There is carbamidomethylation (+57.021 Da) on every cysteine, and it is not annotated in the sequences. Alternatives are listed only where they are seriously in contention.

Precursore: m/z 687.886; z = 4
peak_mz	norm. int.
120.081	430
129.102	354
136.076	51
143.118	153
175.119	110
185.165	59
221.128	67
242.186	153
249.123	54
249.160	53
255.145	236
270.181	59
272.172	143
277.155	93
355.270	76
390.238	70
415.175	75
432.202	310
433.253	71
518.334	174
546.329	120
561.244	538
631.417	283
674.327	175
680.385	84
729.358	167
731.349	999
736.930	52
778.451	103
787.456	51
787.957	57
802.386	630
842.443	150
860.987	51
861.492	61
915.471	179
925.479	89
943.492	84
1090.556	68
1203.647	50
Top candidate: LKLYLPKETCLITFLLAGIECPR
Match probability: 99%
Modified residues: only the fixed ones
From protein: Staphylococcal nuclease domain-containing protein 1 (SND1, Q7KZF4)
Taxon: Homo sapiens
Neutral mass: 2747.515 Da
Peak assignments: 731.349 [y6], 802.386 [y7], 561.244 [y4], 120.081 [immonium F], 432.202 [y3], 631.417 [b5], 255.145 [y2-NH3], 915.471 [y8], 674.327 [y5], 518.334 [b4], 729.358 [int. PKETCL], 242.186 [b2], 272.172 [y2], 175.119 [y1], 778.451 [b13-H2O++], 277.155 [int. LY], 680.385 [b11++], 355.270 [b3], 415.175 [y3-NH3], 390.238 [int. LYL], 221.128 [int. TF-CO], 861.492 [b14++ isotope], 787.957 [b13++ isotope], 249.123 [int. TF], 249.160 [int. LY-CO], 736.930 [b12++], 136.076 [immonium Y], 787.456 [b13++], 860.987 [b14++]

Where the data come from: The sample derives from Homo sapiens. Conditions of this sample: material: fibroblast cells; treatment: interleukin 1-beta; extract: nuclear protein fraction; method: data-dependent LC-MS/MS, Q Exactive, label-free. Digest: trypsin. The fragmentation method was HCD.